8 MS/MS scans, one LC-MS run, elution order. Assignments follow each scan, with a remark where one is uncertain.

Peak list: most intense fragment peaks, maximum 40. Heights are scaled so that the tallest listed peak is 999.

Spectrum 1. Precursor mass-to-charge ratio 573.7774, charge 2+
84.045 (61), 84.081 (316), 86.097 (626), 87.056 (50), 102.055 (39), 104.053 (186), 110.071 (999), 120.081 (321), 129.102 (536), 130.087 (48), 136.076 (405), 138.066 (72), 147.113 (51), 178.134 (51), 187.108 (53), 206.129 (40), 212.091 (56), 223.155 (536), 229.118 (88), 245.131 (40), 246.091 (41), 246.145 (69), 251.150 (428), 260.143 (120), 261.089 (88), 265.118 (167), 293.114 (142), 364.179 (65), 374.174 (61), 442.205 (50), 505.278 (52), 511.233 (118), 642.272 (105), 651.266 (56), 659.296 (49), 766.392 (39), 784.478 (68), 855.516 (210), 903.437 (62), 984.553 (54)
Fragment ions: 246.145 y2 +NL, 505.278 y4 +KM, 251.150 b2 +HL, 511.233 b4 +ME, 642.272 b5 +M, 229.118 y2-NH3, 364.179 b3-H2O, 442.205 b7-H2O++, 223.155 a2, 245.131 LM internal, 246.091 MN internal, 260.143 MK internal, 261.089 ME internal, 374.174 LME internal, 84.045 immonium E-H2O, 84.081 immonium K-NH3, 86.097 immonium L/I, 87.056 immonium N, 102.055 immonium E, 104.053 immonium M, 110.071 immonium H
Interpretation: HLMEMKMNL - 98%
Elemental formula: C48H83N13O13S3 | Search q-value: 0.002 | Protein match: Rho-associated protein kinase 2 (ROCK2, O75116) | Residues: 833-841 | Protein's organism: Homo sapiens

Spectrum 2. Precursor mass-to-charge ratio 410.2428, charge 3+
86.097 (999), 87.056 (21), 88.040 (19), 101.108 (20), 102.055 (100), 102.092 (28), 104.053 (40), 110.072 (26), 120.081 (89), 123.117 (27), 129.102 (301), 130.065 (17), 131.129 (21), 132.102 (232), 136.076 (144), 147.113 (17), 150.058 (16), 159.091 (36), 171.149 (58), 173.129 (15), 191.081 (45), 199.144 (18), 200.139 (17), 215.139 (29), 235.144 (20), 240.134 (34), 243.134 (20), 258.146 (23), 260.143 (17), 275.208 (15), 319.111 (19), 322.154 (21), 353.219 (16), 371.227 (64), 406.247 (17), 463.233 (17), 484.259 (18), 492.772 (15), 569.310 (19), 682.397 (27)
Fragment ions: 132.102 y1 +L, 258.146 b2 +KE, 371.227 b3 +I, 492.772 b8++, 240.134 b2-H2O, 353.219 b3-H2O, 484.259 b8-NH3++, 101.108 a1, 215.139 EI-CO internal, 243.134 EI internal, 86.097 immonium L/I, 87.056 immonium N, 102.055 immonium E
Interpretation: KEIKELENLL - 90%
Elemental formula: C55H97N13O18 | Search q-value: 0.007 | Protein match: Golgin subfamily B member 1 (GOLGB1, Q14789) | Residues: 2408-2417 | Protein's organism: Homo sapiens

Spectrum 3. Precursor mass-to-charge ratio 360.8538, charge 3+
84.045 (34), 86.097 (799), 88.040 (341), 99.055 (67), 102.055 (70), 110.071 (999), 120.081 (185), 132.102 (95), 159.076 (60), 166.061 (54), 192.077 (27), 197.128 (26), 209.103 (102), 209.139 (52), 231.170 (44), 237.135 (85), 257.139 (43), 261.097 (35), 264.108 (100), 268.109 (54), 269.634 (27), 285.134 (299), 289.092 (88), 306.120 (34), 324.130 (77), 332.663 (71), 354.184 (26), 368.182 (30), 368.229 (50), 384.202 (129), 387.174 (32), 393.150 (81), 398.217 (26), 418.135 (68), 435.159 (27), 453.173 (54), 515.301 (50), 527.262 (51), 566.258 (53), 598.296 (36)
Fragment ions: 132.102 y1 +I, 231.170 y2 +V, 368.229 y3 +H, 515.301 y4 +F, 324.130 b3 +DAH, 453.173 b4 +E, 566.258 b5 +L, 306.120 b3-H2O, 435.159 b4-H2O, 88.040 a1, 159.076 a2, 209.103 AH internal, 209.139 HV-CO internal, 237.135 HV internal, 257.139 FH-CO internal, 285.134 FH internal, 384.202 FHV internal, 398.217 LFH internal, 527.262 HELF internal, 84.045 immonium E-H2O, 86.097 immonium L/I, 102.055 immonium E, 110.071 immonium H, 120.081 immonium F
Interpretation: DAHELFHVI - 99%
Elemental formula: C50H73N13O14 | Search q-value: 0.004 | Protein match: Ubiquitin carboxyl-terminal hydrolase 30 (USP30, Q70CQ3) | Residues: 161-169 | Protein's organism: Homo sapiens

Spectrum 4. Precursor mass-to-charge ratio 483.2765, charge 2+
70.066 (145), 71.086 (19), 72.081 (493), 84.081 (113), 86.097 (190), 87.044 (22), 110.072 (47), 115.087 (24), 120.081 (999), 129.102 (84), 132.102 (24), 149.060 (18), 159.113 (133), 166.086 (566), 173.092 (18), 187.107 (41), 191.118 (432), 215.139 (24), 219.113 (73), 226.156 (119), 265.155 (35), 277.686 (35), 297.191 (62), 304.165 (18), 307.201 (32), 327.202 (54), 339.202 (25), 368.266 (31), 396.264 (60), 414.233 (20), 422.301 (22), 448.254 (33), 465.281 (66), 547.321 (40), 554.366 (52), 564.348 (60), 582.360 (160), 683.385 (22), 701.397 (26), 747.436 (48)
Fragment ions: 166.086 y1 +F, 265.155 y2 +V, 747.436 y7, 219.113 b2 +AF, 701.397 b7, 683.385 b7-H2O, 191.118 a2, 159.113 VS-CO internal, 187.107 VS internal, 226.156 PK internal, 297.191 PKA internal, 582.360 PKAVSV internal, 70.066 immonium P, 72.081 immonium V, 84.081 immonium K-NH3, 120.081 immonium F
Interpretation: AFPKAVSVF - 80%

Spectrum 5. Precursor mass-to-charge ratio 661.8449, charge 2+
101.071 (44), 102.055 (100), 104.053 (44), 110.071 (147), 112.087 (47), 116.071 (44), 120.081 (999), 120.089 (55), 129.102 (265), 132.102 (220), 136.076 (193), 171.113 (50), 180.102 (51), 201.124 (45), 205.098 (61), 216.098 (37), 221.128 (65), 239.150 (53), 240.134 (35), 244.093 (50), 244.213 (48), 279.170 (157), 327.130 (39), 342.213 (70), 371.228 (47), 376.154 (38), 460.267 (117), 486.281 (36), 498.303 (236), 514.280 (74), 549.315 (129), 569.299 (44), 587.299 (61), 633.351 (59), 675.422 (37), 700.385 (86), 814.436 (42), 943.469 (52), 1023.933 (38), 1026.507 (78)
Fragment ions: 132.102 y1 +L, 279.170 y2 +F, 371.228 b3 +KEI, 587.299 b5 +SE, 700.385 b6 +L, 814.436 b7 +N, 943.469 b8 +E, 240.134 b2-H2O, 569.299 b5-H2O, 1026.507 b9-H2O, 201.124 IS internal, 216.098 NE-CO internal, 244.093 NE internal, 102.055 immonium E, 120.081 immonium F
Interpretation: KEISELNETFL - 99%
Elemental formula: C59H95N13O21 | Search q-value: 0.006 | Protein match: GRIP and coiled-coil domain-containing protein 2 (GCC2, Q8IWJ2) | Residues: 435-445 | Protein's organism: Homo sapiens

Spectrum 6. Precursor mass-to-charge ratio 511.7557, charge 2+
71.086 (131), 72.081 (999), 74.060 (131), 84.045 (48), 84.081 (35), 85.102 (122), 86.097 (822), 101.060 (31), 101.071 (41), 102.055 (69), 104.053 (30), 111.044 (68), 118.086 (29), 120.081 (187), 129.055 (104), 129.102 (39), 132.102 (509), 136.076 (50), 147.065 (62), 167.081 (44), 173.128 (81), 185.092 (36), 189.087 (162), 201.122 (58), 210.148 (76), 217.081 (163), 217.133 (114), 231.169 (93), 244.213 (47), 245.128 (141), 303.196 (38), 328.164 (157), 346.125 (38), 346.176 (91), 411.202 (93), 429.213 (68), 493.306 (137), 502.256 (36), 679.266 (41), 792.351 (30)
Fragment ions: 132.102 y1 +L, 231.169 y2 +V, 217.081 b2 +SE, 346.125 b3 +E, 792.351 b7, 189.087 a2, 173.128 TV-CO internal, 201.122 TV internal, 217.133 PF-CO internal, 245.128 PF internal, 328.164 PFT-H2O internal, 346.176 PFT internal, 72.081 immonium V, 74.060 immonium T, 84.045 immonium E-H2O, 86.097 immonium L/I, 102.055 immonium E, 120.081 immonium F
Interpretation: SEEPFTTVL - 65%

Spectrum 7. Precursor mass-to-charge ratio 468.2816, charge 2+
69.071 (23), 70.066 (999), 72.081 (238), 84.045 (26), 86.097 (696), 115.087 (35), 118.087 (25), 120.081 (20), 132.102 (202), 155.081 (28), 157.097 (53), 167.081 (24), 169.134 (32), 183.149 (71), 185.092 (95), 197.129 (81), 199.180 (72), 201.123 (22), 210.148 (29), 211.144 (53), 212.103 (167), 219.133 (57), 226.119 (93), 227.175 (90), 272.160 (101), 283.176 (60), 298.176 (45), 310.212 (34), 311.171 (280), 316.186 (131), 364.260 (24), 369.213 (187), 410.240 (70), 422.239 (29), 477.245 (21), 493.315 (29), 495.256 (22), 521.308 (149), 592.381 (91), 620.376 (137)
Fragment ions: 132.102 y1 +I, 219.133 y2 +S, 316.186 y3 +P, 197.129 b2 +VP, 310.212 b3 +L, 521.308 b5 +PN, 620.376 b6 +V, 201.123 y2-H2O, 298.176 y3-H2O, 169.134 a2, 493.315 a5, 592.381 a6, 157.097 PS-CO internal, 167.081 PS-H2O internal, 183.149 PL-CO internal, 185.092 PS internal, 211.144 PL internal, 212.103 PN internal, 311.171 PNV internal, 422.239 PLPN internal, 495.256 PNVPS internal, 70.066 immonium P, 72.081 immonium V, 86.097 immonium L/I
Interpretation: VPLPNVPSI - 99%
Elemental formula: C44H74N10O12 | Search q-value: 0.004

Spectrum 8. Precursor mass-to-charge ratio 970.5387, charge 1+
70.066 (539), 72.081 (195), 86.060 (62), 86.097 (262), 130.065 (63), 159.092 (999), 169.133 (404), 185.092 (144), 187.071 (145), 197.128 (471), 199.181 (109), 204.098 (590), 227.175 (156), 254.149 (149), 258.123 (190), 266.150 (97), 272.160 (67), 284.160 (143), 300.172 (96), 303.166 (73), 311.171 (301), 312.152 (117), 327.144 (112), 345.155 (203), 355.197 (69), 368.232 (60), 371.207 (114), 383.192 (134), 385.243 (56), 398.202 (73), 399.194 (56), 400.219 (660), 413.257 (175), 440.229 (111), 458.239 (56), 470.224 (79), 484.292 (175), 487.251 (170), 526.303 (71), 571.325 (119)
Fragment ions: 204.098 y2 +NA, 303.166 y3 +V, 400.219 y4 +P, 487.251 y5 +S, 227.175 b2 +LL, 413.257 b3 +W, 484.292 b4 +A, 571.325 b5 +S, 383.192 y4-NH3, 470.224 y5-NH3, 199.181 a2, 169.133 PV-CO internal, 185.092 SP internal, 197.128 PV internal, 258.123 WA internal, 266.150 SPV-H2O internal, 284.160 SPV internal, 300.172 LW internal, 311.171 PVN internal, 327.144 WAS-H2O internal, 345.155 WAS internal, 355.197 ASPV internal, 371.207 LWA internal, 398.202 SPVN internal, 458.239 LWAS internal, 70.066 immonium P, 72.081 immonium V, 86.097 immonium L/I, 159.092 immonium W
Interpretation: LLWASPVNA - 99%
Elemental formula: C46H71N11O12 | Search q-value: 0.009 | Protein match: T cell receptor beta variable 6-1 (TRBV6-1, A0A0K0K1D8) | Residues: 13-21 | Protein's organism: Homo sapiens

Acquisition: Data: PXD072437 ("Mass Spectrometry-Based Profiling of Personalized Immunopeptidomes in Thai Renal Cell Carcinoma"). Material from Homo sapiens was analysed. Immunopeptidomes of renal cell carcinoma tumours from 13 patients were profiled to find tumour-specific HLA class I ligands and neoantigens. Patient exome sequencing gave personalised protein databases. Peptides were identified by database search and de novo sequencing, and each tumour's peptides were fractionated and run as a fraction series. Tissue pulverised and lysed; HLA class I complexes immunopurified with W6/32 antibody on Protein G; peptides eluted in 10% acetic acid; offline RP-HPLC into 11 pooled fractions; nano LC-MS/MS on Q Exactive, label-free. Experimental condition: material: kidney tumour tissue; clinical group: renal cell carcinoma; extract: HLA class I immunopeptides (W6/32 immunoprecipitation); fraction: 5. These are peptides measured without any protease digest. Instrument used: Q Exactive HF.